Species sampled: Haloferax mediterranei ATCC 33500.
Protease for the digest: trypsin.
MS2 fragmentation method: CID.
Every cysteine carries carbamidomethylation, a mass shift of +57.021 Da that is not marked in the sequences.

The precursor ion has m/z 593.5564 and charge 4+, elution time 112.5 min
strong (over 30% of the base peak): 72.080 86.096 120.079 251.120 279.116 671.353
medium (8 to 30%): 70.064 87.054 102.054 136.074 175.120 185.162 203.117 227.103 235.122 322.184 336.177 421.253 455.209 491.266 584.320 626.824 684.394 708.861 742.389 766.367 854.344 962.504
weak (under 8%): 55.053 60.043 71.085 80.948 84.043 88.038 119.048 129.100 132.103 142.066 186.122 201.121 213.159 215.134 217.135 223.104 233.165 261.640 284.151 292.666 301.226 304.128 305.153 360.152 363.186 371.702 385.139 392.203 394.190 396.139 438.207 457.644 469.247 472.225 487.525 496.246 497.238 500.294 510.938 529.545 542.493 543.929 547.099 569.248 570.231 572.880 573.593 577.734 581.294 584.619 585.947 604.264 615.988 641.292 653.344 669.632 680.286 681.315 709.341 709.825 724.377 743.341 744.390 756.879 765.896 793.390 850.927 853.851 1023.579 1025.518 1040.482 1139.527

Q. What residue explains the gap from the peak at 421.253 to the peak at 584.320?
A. Measured gap 163.067 versus residue mass 163.063: a match to tyrosine (Y).

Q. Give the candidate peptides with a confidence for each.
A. {"FMLVDDKLPELDNVASYVFR": "very strong, 99%"}

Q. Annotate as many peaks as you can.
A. 60.043 (Imm-S) | 70.064 (Imm-P) | 72.080 (Imm-V) | 84.043 (Imm-E-H2O) | 86.096 (Imm-L/I) | 88.038 (Imm-D) | 102.054 (Imm-E) | 120.079 (Imm-F) | 136.074 (Imm-Y) | 175.120 (y1) | 213.159 (int. LV) | 227.103 (int. PE) | 251.120 (a2) | 279.116 (b2) | 284.151 (y4-NH3^2) | 292.666 (y4^2) | 322.184 (y2) | 336.177 (y5^2) | 363.186 (y6-NH3^2) | 371.702 (y6^2) | 392.203 (b3) | 421.253 (y3) | 469.247 (y8-H2O^2) | 491.266 (b4) | 497.238 (int. SYVF) | 584.320 (y4) | 653.344 (y5-H2O) | 671.353 (y5) | 708.861 (b12^2) | 724.377 (y6-H2O) | 742.389 (y6) | 756.879 (b13-H2O^2) | 850.927 (b15^2) | 962.504 (b8) | 1025.518 (b18^2)

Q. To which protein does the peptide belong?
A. ABC transporter (HFX_1477, I3R4M5), residues 143 to 162.

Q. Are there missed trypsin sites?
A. The chain stayed uncut after K7, which makes 1.

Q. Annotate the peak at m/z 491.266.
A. m/z 491.266 is assigned as b4, that is, the first 4 residues (FMLV), charge 1+.

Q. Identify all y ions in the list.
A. y1, y2, y3, y4, y5 and y6.